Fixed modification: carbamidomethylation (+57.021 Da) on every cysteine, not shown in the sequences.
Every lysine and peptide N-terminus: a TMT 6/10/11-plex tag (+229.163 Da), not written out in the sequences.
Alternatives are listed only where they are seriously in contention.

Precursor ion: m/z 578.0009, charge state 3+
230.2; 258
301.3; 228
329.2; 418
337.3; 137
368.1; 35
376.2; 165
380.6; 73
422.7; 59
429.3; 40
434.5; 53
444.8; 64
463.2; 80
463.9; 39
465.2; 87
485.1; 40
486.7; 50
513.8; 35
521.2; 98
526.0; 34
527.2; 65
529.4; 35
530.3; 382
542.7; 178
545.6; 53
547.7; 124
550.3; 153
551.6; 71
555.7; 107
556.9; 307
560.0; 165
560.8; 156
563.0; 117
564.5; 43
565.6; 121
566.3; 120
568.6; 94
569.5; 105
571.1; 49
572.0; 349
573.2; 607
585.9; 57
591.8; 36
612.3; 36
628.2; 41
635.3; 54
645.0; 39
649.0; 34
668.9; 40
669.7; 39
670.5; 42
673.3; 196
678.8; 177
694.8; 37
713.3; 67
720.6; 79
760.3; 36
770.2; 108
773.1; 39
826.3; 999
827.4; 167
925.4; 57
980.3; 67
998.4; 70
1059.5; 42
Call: SEDVLAQSPLSK (prob. 0.99)
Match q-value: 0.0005
Species: Mus musculus
Neutral mass: 1730.981 Da
Order not shown by the fragments: S1-A6, P9-L10
Peak labels: 337.3 y_4^2; 376.2 y_1; 422.7 b_6^2; 444.8 y_6^2; 463.2 y_2; 486.7 b_7^2; 521.2 b_8-18^2; 530.3 b_8^2; 572.0 precursor-18^3; 673.3 y_4; 678.8 b_11^2; 760.3 y_5; 826.3 b_6-18; 827.4 b_6-18 iso1; 1059.5 b_8

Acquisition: The sample under study is from Mus musculus. Protein cleavage by trypsin. The fragmentation method was CID. Fragment masses are of low resolution, good to about 0.5 m/z.